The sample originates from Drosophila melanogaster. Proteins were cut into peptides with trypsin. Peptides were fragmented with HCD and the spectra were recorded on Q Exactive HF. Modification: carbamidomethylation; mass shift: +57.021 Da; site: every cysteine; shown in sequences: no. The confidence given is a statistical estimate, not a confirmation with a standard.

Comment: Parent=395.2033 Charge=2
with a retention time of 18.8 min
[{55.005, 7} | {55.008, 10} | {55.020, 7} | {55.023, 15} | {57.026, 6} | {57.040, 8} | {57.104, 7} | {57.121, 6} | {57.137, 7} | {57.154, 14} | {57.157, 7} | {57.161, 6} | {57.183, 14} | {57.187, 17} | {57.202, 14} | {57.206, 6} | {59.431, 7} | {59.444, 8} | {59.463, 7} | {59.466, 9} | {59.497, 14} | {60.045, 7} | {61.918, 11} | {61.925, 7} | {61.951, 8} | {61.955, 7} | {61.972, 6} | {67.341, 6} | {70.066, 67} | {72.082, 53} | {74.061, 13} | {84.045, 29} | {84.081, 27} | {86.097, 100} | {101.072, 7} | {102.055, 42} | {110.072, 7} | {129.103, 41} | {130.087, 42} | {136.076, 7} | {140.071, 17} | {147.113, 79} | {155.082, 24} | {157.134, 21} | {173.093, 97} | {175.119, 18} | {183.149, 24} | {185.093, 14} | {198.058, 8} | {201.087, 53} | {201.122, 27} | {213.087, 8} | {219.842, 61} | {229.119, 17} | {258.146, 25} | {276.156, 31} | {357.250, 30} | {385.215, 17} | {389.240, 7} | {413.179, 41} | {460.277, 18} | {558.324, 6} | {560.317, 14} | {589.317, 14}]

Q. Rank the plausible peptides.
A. AEEAIEK (prob. 0.95)

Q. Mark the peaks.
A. 86.10: imm(L/I); 173.09: a2; 147.11: y1; 201.09: b2; 102.06: imm(E); 130.09: y1-NH3; 129.10: y1-H2O; 276.16: y2; 84.05: imm(E-H2O); 84.08: imm(K-NH3); 258.15: y2-H2O; 460.28: y4; 589.32: y5; 389.24: y3

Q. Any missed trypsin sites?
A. Zero missed sites.

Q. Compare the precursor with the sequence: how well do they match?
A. A theoretical m/z of 395.2031 puts the error at +0.6 ppm.